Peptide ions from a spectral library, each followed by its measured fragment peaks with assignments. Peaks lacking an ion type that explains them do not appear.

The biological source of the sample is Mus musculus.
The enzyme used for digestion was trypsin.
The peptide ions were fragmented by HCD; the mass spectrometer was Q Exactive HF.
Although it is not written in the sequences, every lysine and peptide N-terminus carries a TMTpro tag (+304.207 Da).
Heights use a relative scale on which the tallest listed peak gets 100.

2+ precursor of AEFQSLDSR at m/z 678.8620
101.072 | 1 immonium Q;
112.088 | 2 immonium R-NH3;
120.082 | 3 immonium F;
158.093 | 5 y1-NH3;
175.120 | 17 y1;
244.142 | 2 y2-H2O;
245.126 | 5 y2-NH3;
262.152 | 100 y2;
276.136 | 2 FQ internal;
305.216 | 4 intact tag;
316.152 | 1 SLD internal;
348.258 | 2 a1;
360.154 | 4 y3-NH3;
376.253 | 7 b1;
377.180 | 2 y3;
505.297 | 11 b2;
560.271 | 4 y5-NH3;
577.297 | 5 y5;
624.373 | 2 a3;
652.368 | 8 b3;
705.359 | 2 y6;
752.430 | 2 a4;
780.426 | 6 b4;
849.452 | 4 b5-H2O;
852.425 | 10 y7;
867.459 | 5 b5;
981.466 | 2 y8;
1095.573 | 6 b7
ID confidence: very strong

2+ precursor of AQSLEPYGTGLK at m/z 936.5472
305.216 | 17 intact tag;
376.253 | 25 b1;
589.301 | 11 PYGTGL internal;
591.344 | 22 b3;
621.429 | 13 y3;
704.430 | 38 b4;
779.496 | 44 y5;
833.475 | 100 b5;
1039.616 | 64 y7
ID confidence: very strong